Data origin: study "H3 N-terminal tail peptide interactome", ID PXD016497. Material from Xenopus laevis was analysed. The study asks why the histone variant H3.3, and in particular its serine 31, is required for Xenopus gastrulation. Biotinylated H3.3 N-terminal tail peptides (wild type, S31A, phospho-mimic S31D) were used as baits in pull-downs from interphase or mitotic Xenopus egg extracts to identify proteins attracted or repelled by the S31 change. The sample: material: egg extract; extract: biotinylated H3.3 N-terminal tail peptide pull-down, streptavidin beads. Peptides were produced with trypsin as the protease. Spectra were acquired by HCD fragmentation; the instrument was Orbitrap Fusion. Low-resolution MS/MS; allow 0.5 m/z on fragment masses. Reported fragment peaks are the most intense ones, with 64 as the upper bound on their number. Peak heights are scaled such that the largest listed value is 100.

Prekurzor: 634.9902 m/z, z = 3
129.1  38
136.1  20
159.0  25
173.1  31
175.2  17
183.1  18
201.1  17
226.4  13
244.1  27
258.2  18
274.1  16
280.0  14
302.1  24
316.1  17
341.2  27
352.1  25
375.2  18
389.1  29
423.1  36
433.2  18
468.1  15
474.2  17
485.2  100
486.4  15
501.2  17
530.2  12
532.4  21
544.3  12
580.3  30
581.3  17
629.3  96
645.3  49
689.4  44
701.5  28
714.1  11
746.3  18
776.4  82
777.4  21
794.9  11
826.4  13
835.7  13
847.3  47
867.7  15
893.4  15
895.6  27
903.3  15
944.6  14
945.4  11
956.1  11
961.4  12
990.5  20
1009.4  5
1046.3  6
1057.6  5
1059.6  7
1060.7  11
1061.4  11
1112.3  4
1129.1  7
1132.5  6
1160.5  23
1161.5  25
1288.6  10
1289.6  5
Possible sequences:
1) LSDWIQTDSEVPQTRK, almost certain
Elemental formula: C82H131N23O29
Monoisotopic mass: 1901.9483 Da
Precursor error: +0.2 ppm
Share of listed intensity explained: 35%
Bonds covered: 11 of 15
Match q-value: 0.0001
Marked peaks:
129.1  38 <y1-H2O>
136.1  20 <?>
159.0  25 <imm W>
173.1  31 <a2>
175.2  17 <?>
183.1  18 <b2-H2O>
201.1  17 <b2>
226.4  13 <?>
244.1  27 <?>
258.2  18 <?>
274.1  16 <?>
280.0  14 <?>
302.1  24 <?>
316.1  17 <b3>
341.2  27 <?>
352.1  25 <?>
375.2  18 <?>
389.1  29 <?>
423.1  36 <?>
433.2  18 <?>
468.1  15 <y12+++>
474.2  17 <a4>
485.2  100 <?>
486.4  15 <?>
501.2  17 <?>
530.2  12 <y9++ or y13+++>
532.4  21 <y4>
544.3  12 <?>
580.3  30 <?>
581.3  17 <?>
629.3  96 <y5>
645.3  49 <y11++>
689.4  44 <?>
701.5  28 <y12++>
714.1  11 <?>
746.3  18 <?>
776.4  82 <?>
777.4  21 <?>
794.9  11 <?>
826.4  13 <b7-H2O>
835.7  13 <?>
847.3  47 <?>
867.7  15 <?>
893.4  15 <?>
895.6  27 <y15++>
903.3  15 <?>
944.6  14 <y8>
945.4  11 <?>
956.1  11 <?>
961.4  12 <?>
990.5  20 <?>
1009.4  5 <?>
1046.3  6 <b9>
1057.6  5 <?>
1059.6  7 <y9>
1060.7  11 <?>
1061.4  11 <?>
1112.3  4 <?>
1129.1  7 <?>
1132.5  6 <?>
1160.5  23 <y10>
1161.5  25 <?>
1288.6  10 <y11>
1289.6  5 <y11 iso1>